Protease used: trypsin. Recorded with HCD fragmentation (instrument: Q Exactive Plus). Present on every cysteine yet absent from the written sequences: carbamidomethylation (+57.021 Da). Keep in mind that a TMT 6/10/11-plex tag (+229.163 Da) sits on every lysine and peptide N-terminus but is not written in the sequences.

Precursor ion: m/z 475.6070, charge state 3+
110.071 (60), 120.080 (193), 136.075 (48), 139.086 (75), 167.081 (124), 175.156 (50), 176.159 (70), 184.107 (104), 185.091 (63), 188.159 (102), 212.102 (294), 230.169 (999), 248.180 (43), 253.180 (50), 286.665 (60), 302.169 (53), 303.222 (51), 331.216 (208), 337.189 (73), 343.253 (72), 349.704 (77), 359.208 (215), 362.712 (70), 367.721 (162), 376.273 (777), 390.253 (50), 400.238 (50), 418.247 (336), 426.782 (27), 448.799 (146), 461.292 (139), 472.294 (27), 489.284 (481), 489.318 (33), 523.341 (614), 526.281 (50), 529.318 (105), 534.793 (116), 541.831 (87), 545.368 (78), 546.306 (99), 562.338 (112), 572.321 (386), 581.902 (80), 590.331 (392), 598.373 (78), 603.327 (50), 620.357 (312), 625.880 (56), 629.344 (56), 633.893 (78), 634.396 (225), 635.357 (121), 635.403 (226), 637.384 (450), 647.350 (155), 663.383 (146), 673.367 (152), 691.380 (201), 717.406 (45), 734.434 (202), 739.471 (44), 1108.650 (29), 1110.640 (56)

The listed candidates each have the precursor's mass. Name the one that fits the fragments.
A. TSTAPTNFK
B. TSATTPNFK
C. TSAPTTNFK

It's B: TSATTPNFK. The b and y ion matches total 6 for A, 10 for B and 6 for C.

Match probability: 0.99
Labelled peaks:
230.169,whole tag
376.273,y1
523.341,y2
489.284,b3
637.384,y3
590.331,b4
572.321,b4-H2O
418.247,b2
620.357,y3-NH3
212.102,int(PN)
359.208,y4-NH3++
331.216,b1
734.434,y4
691.380,b5
120.080,imm. F
367.721,y4++
673.367,b5-H2O
663.383,a5
461.292,a3
562.338,a4
184.107,int(PN-CO)
303.222,a1
390.253,a2
400.238,b2-H2O
717.406,y4-NH3